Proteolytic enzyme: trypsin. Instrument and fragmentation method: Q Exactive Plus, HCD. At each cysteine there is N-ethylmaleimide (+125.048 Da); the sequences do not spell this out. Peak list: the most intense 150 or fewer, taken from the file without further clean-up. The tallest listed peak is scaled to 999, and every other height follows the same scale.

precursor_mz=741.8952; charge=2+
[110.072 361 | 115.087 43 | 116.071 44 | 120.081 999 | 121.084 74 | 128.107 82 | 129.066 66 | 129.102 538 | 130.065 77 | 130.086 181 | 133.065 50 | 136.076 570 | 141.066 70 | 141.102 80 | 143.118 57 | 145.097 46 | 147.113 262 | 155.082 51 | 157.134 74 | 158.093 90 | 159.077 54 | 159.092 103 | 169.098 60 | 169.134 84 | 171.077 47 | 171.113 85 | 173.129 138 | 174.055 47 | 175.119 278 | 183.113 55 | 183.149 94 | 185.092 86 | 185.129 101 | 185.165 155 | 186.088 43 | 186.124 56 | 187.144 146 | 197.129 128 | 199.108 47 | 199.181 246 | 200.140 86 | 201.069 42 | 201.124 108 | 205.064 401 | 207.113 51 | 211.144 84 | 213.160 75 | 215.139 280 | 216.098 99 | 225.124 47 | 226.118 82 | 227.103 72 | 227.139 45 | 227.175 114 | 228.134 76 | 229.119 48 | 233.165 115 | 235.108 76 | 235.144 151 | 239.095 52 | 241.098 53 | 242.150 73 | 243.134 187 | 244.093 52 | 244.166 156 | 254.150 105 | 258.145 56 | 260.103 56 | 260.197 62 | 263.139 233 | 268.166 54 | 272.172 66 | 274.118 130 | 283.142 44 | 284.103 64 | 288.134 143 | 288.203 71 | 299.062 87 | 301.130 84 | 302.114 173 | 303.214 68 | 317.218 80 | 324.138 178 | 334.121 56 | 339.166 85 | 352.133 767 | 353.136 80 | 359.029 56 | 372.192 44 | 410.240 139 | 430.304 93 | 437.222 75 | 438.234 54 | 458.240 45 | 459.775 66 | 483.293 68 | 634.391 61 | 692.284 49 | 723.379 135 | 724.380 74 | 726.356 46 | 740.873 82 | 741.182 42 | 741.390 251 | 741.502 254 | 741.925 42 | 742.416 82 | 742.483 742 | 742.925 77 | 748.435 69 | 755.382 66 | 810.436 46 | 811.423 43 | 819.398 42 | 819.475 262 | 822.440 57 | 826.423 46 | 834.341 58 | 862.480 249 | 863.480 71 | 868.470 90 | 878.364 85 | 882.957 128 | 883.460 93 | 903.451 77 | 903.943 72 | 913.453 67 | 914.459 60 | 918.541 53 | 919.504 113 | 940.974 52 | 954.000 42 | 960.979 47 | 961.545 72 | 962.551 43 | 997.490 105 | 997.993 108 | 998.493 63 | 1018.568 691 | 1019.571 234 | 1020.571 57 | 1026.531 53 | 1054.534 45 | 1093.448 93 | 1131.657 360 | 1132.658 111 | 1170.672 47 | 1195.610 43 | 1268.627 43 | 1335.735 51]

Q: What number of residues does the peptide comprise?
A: It has 14 residues.

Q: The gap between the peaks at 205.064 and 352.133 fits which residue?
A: Subtraction gives 147.069, which matches the residue mass of phenylalanine (F) (147.068).

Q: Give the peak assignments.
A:
120.081 → immonium F
352.133 → b3
1018.568 → y10
129.102 → y1-H2O
205.064 → b2
1131.657 → y11
147.113 → y1
862.480 → y8
1019.571 → y10+i
130.086 → y1-NH3
324.138 → a3
288.134 → b3-CH4SO
1132.658 → y11+i
430.304 → y4
353.136 → b3+i
317.218 → y3
121.084 → immonium F+i
961.545 → y9
863.480 → y8+i
141.066 → b2-CH4SO
748.435 → y7
260.197 → y2
634.391 → y6
1020.571 → y10+2i
334.121 → b3-H2O
1335.735 → y13
458.240 → b5-CH4SO
962.551 → y9+i

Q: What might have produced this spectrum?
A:
* M(+15.99)GFIGVNNGFLGLK (secure)

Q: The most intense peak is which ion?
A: The peak at m/z 120.081 is the ion immonium F, which here means the immonium ion of phenylalanine.

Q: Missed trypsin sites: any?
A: Count: 0.

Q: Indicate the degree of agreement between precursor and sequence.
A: From the calculated m/z, 741.8923, an error of +3.9 ppm follows.

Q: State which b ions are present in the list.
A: b2 and b3.